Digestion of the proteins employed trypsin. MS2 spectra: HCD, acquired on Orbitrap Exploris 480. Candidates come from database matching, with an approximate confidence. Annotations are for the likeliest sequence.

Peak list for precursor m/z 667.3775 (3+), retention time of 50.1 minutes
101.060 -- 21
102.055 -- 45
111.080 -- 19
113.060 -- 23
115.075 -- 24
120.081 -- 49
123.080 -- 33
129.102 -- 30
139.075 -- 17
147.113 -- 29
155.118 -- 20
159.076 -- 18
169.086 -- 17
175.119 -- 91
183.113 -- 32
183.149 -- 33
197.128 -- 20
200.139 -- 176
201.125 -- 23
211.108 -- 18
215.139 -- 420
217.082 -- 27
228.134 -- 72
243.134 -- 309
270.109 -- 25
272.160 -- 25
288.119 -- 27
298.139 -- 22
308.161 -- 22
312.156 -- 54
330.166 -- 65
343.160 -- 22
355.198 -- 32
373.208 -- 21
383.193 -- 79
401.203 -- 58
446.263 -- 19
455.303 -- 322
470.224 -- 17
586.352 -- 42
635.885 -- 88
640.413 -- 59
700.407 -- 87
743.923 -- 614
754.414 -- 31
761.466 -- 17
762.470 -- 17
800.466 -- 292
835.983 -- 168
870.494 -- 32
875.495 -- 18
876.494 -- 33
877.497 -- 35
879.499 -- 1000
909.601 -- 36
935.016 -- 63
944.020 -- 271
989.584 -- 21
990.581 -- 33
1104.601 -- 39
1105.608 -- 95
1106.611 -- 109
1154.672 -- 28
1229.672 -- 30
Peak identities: 175.119 y1, 640.413 y6, 909.601 y8, 455.303 y8^2, 586.352 y10^2, 635.885 y11^2, 700.407 y12^2, 743.923 y13^2, 800.466 y14^2, 835.983 y15^2, 879.499 y16^2, 944.020 y17^2, 243.134 b2, 330.166 b3, 401.203 b4, 1154.672 y10-NH3, 870.494 y16-H2O^2, 935.016 y17-H2O^2, 312.156 b3-H2O, 383.193 b4-H2O, 215.139 a2, 373.208 a4, 159.076 internal SA, 183.113 internal IS-H2O, 201.125 internal IS, 217.082 internal ES, 270.109 internal ESA-H2O, 272.160 internal SAI, 288.119 internal ESA, 102.055 E immonium, 120.081 F immonium
Best hit: IESAISEVFDLRPAAIIR
Estimated confidence: 99%
Alternatives: none
Modified residues: none
Molecular formula: C90H150N24O27
Error: +0.2 ppm
Bonds covered: 11 of 17
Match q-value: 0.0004
Protein match: S-adenosylmethionine synthase (metK, A0ABY3GWR6)
Protein positions: 348-365
Taxon: Streptomyces albidoflavus
Precursor neutral mass: 1999.111 Da